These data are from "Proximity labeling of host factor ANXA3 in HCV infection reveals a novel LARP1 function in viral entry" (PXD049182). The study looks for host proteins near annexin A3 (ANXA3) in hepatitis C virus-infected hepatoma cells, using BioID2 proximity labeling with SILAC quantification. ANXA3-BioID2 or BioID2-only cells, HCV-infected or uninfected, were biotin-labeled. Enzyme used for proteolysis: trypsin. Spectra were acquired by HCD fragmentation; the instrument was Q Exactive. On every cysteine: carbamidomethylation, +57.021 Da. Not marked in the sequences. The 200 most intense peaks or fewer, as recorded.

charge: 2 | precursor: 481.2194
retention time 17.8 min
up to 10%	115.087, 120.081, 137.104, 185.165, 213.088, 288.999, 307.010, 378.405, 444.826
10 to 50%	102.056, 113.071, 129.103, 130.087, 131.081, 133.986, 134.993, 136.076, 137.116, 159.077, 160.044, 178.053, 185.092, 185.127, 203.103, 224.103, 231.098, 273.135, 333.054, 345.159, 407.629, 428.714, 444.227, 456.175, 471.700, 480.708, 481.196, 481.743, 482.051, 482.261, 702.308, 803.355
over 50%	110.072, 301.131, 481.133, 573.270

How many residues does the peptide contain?
A total of 8 residues.

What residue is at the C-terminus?
Arginine (R)

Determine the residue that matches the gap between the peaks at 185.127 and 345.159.
Spacing 160.032 -> cysteine (C) with carbamidomethylation, residue mass 160.031.

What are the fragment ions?
ion	m/z
y1	185.127
y2	345.159
y3	444.227
y4	573.270
y5	702.308
y6	803.355
b2	159.077
a2	131.081
Imm-E	102.056

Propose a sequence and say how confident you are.
GTTEEVCR(+10) 0.99